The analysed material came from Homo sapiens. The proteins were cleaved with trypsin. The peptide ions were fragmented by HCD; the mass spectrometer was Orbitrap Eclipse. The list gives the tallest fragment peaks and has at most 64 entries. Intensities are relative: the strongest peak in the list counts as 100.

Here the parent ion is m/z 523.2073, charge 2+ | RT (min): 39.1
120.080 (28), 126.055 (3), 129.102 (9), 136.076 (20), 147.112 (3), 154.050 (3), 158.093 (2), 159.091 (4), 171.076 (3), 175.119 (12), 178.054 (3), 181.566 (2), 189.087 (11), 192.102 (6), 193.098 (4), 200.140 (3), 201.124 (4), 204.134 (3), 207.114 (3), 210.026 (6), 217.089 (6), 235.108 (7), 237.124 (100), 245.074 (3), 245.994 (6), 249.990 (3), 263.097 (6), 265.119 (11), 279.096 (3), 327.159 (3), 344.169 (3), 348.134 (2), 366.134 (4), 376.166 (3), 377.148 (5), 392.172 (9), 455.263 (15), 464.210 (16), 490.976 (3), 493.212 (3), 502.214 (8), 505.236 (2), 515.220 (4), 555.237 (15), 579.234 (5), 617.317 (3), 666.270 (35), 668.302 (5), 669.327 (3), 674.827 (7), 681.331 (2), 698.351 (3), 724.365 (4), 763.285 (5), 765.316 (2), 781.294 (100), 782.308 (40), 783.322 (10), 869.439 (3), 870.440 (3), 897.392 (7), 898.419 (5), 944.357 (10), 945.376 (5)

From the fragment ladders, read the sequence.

Precursor neutral mass is 1044.400 Da (m/z 523.2073, charge state 2+).

y ladder, read from the C-terminal end, beginning with water plus a proton (19.018):
y1 175.119: +156.101 = R
y3 464.210: +289.091 = a gap that fits C(+57.02) + E (order open)
y4 579.234: +115.024 = D
y5 666.270: +87.036 = S
y6 781.294: +115.024 = D
y7 944.357: +163.063 = Y
What remains between the final y ion and the whole peptide (MH+)? 101.05 = T

These singly charged ions give only part of the sequence: TYDSD{289.091}R.

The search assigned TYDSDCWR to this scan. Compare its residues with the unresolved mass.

The gap of 289.091 is CW, calculated 289.088.
The whole peptide comes to 1044.397 Da, against 1044.400 measured.

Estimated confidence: 99%
Peak assignments:
Imm-Y 136.076
y1-NH3 158.093
Imm-W 159.091
y1 175.119
a2 237.124
b2 265.119
YD internal 279.096
y2-NH3 344.169
y3 464.210
y4 579.234
y5 666.270
y6-H2O 763.285
y6 781.294
y7 944.357